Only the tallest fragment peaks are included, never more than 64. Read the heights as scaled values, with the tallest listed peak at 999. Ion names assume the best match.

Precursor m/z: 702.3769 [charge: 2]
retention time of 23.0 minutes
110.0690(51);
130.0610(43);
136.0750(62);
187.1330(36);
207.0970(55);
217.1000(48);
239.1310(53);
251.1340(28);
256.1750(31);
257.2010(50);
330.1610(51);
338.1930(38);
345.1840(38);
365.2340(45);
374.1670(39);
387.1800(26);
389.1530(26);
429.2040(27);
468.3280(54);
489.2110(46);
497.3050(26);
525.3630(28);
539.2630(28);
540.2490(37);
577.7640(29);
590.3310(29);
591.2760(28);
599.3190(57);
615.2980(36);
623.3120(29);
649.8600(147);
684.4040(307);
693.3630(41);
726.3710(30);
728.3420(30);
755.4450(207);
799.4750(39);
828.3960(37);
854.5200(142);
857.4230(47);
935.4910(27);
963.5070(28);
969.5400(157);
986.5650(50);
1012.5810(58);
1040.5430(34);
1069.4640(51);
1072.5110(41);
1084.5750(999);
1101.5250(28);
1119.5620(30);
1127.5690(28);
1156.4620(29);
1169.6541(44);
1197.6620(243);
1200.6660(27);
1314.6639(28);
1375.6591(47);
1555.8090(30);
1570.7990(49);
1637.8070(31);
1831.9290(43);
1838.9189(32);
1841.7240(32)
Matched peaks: y2 207.10; b2 256.18; b4 468.33; b6 684.40; b7 755.45; b8 854.52; b9 969.54; b10 1084.58; b11 1197.66; b11++ 599.32; b12++ 649.86; b11-H2O++ 590.33; a11 1169.65; precursor-H2O++ 693.36
Match: VRVLTDAVDDITS (99%)
Formula: C59H102N16O23
Share of listed intensity explained: 58%
Source protein: Catenin alpha-1 (CTNNA1, P35221)
Residues: 495-507
Species: Homo sapiens
Precursor neutral mass: 1402.739 Da
Order taken from the database: V1-R2, V3-L4, T5-D6

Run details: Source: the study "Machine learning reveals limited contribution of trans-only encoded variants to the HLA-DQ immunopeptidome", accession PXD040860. Sample origin: Homo sapiens. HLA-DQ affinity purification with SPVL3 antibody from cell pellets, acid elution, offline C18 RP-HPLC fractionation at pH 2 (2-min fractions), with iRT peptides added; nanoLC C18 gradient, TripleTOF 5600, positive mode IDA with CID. The peptides were measured without protease digestion. The instrument used was TripleTOF 5600.